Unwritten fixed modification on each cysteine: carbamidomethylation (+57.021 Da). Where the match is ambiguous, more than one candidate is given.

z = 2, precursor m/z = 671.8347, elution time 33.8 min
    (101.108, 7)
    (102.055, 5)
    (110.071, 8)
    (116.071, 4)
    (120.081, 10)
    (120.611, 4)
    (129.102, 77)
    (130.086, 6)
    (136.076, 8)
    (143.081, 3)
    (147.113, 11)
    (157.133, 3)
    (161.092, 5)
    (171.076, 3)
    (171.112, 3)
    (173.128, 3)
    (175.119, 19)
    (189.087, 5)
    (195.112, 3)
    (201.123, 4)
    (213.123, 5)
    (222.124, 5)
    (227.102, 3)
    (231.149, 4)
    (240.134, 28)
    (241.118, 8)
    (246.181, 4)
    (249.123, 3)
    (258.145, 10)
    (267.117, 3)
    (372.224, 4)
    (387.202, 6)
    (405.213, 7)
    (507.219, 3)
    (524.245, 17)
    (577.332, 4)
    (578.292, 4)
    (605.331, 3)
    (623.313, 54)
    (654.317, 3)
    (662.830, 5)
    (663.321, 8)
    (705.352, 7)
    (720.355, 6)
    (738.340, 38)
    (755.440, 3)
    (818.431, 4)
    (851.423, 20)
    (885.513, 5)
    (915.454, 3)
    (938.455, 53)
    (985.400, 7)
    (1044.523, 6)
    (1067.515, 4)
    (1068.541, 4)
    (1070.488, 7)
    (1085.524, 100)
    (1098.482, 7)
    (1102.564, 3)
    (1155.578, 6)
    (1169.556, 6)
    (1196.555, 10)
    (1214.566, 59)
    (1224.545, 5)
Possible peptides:
  KEFSIDVGYER - confident
Modifications: none
Calculated monoisotopic mass: 1341.6565 Da
From protein: Actin-related protein 3 (ACTR3, P61158)
Position in protein: 265-275
Precursor neutral mass: 1341.655 Da
Ions assigned: 101.108: a1; 102.055: E immonium; 120.081: F immonium; 136.076: Y immonium; 173.128: int SI-CO; 175.119: y1; 201.123: int SI; 240.134: b2-H2O; 241.118: b2-NH3; 258.145: b2; 387.202: b3-H2O; 405.213: b3; 507.219: y4-NH3; 524.245: y4; 577.332: a5; 605.331: b5; 623.313: y5; 662.830: precursor-H2O^2; 663.321: precursor-NH3^2; 720.355: b6; 738.340: y6; 851.423: y7; 938.455: y8; 1067.515: y9-H2O; 1085.524: y9; 1196.555: y10-H2O; 1214.566: y10

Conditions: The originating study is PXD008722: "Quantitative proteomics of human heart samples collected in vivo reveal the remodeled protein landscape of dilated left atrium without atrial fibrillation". Source species: Homo sapiens. Recorded for this sample: material: right atrium biopsy; clinical group: mitral valve regurgitation; fraction: 4. Digestion protease: trypsin. The instrument was Q Exactive, and the fragmentation method was HCD.